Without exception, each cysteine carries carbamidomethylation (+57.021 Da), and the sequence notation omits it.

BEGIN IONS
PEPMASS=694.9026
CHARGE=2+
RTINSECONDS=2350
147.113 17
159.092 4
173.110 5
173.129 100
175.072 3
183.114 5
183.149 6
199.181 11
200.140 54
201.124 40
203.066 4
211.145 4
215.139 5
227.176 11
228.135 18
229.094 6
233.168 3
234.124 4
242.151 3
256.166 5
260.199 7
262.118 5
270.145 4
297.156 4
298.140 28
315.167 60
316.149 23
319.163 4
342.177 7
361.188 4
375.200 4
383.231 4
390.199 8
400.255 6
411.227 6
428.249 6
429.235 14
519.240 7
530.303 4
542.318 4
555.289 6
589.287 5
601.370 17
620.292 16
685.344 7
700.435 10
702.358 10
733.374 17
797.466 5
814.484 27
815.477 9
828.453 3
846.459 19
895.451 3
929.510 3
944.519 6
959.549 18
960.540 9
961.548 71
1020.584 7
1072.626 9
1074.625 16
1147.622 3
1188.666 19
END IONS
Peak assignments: y1 = 147.113, a2 = 173.129, b2-H2O = 183.114, int II-CO = 199.181, int IN-CO = 200.140, b2 = 201.124, int II = 227.176, int IN = 228.135, int NN = 229.094, int FN-CO = 234.124, y2 = 260.199, int FN = 262.118, b3-H2O = 297.156, b3-NH3 = 298.140, b3 = 315.167, int NNI = 342.177, int FNV = 361.188, a4 = 400.255, b4-NH3 = 411.227, b4 = 428.249, y5 = 601.370, y6 = 700.435, y7-NH3 = 797.466, y7 = 814.484, y8-NH3 = 944.519, y8 = 961.548, y9 = 1074.625, y10 = 1188.666
Proposed sequence: SINIFNVNNIIK
Conf.: 0.99
Share of listed intensity explained: 68%
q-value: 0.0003
Residues the ladder does not order: S1-I2, N8-I10

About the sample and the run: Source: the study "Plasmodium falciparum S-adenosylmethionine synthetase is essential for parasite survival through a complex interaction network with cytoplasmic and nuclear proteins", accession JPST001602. Recorded for this sample: organism: Plasmodium falciparum; strain: NF54; extract: streptavidin pull-down of biotinylated proteins; method: nanoLC-MS/MS Orbitrap Exploris 480 DDA positive mode. The digesting enzyme was trypsin. Frag. method: HCD.